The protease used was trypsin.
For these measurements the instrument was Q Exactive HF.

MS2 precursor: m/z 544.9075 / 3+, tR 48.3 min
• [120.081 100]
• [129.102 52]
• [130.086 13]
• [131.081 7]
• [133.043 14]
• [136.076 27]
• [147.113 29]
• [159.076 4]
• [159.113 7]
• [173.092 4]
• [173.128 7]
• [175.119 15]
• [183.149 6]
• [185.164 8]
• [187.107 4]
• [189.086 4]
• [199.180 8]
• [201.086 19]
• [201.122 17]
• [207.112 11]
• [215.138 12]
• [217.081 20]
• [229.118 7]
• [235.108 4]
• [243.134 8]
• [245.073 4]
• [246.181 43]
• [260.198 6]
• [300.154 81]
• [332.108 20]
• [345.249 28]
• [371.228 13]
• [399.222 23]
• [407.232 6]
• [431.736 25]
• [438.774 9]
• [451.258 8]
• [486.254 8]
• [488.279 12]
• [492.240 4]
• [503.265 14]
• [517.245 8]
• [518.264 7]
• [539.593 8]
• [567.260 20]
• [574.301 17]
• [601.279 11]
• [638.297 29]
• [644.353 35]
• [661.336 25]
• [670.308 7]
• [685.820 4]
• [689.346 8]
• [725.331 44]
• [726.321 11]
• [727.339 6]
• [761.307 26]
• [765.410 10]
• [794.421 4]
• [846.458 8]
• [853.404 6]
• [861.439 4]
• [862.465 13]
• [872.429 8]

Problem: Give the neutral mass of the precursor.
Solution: The neutral mass is 1631.701 Da, from (m/z − 1.00728) × 3.

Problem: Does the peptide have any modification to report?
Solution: Affirmative: carbamidomethylation on C6, carbamidomethylation on C10 and oxidation on M11.

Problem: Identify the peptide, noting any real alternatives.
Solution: DEKLDC(cam)FSAC(cam)M(ox)LK - 99%

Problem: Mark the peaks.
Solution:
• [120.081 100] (imm(F))
• [129.102 52] (y(1)-18)
• [130.086 13] (y(1)-17)
• [131.081 7] (?)
• [133.043 14] (imm(C(cam)))
• [136.076 27] (?)
• [147.113 29] (y(1))
• [159.076 4] (?)
• [159.113 7] (?)
• [173.092 4] (?)
• [173.128 7] (?)
• [175.119 15] (?)
• [183.149 6] (?)
• [185.164 8] (?)
• [187.107 4] (?)
• [189.086 4] (?)
• [199.180 8] (?)
• [201.086 19] (?)
• [201.122 17] (?)
• [207.112 11] (?)
• [215.138 12] (?)
• [217.081 20] (a(2))
• [229.118 7] (?)
• [235.108 4] (?)
• [243.134 8] (?)
• [245.073 4] (b(2))
• [246.181 43] (?)
• [260.198 6] (y(2))
• [300.154 81] (?)
• [332.108 20] (?)
• [345.249 28] (?)
• [371.228 13] (internal EKL)
• [399.222 23] (?)
• [407.232 6] (y(3))
• [431.736 25] (?)
• [438.774 9] (?)
• [451.258 8] (?)
• [486.254 8] (b(4))
• [488.279 12] (?)
• [492.240 4] (?)
• [503.265 14] (y(4)-64)
• [517.245 8] (internal KLDC(cam))
• [518.264 7] (?)
• [539.593 8] (?)
• [567.260 20] (y(4))
• [574.301 17] (y(5)-64)
• [601.279 11] (b(5))
• [638.297 29] (y(5))
• [644.353 35] (?)
• [661.336 25] (y(6)-64)
• [670.308 7] (?)
• [685.820 4] (y(11)-18(2+))
• [689.346 8] (?)
• [725.331 44] (y(6))
• [726.321 11] (?)
• [727.339 6] (?)
• [761.307 26] (b(6))
• [765.410 10] (?)
• [794.421 4] (?)
• [846.458 8] (?)
• [853.404 6] (?)
• [861.439 4] (?)
• [862.465 13] (?)
• [872.429 8] (?)

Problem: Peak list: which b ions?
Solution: b2, b4, b5 and b6.

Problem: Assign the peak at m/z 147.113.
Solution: m/z 147.113 is assigned as y(1), that is, the last residue (K), charge 1+.

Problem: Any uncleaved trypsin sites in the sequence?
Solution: Yes: after K3 (1 in all).

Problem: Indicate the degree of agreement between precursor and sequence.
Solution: m/z (calc) = 544.9071; error = +0.8 ppm.